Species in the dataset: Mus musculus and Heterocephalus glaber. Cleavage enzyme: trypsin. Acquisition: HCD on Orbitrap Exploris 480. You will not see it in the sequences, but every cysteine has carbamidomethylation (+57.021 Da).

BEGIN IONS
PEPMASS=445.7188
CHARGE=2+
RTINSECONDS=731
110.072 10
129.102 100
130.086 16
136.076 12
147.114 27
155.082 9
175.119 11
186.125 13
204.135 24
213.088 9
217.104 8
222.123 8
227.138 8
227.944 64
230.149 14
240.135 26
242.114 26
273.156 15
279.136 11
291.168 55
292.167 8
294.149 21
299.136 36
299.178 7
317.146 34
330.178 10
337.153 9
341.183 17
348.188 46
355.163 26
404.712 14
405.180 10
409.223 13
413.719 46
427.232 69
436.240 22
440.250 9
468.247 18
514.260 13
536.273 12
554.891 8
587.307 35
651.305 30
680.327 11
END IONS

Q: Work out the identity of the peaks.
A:
m/z 147.114: y1
m/z 294.149: y2
m/z 536.273: y4
m/z 651.305: y5
m/z 240.135: b2
m/z 355.163: b3
m/z 468.247: b4
m/z 129.102: y1-H2O
m/z 130.086: y1-NH3
m/z 230.149: y2-CH4SO
m/z 405.180: y3-H2O
m/z 587.307: y5-CH4SO
m/z 222.123: b2-H2O
m/z 337.153: b3-H2O
m/z 680.327: b6-CH4SO
m/z 440.250: a4
m/z 413.719: p-CH4SO++

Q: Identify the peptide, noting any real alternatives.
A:
- (-17.03)-QKDLEM(+15.99)K: 99%

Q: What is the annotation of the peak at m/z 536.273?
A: The ion at m/z 536.273 is y4, corresponding to the last 4 residues (LEMK), charge 1+.

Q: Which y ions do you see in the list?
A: y1, y2, y4 and y5.

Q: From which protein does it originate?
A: Growth arrest-specific protein 7 (Gas7, Q60780, Mus musculus), residues 292 to 298.

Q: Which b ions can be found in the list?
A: b2, b3 and b4.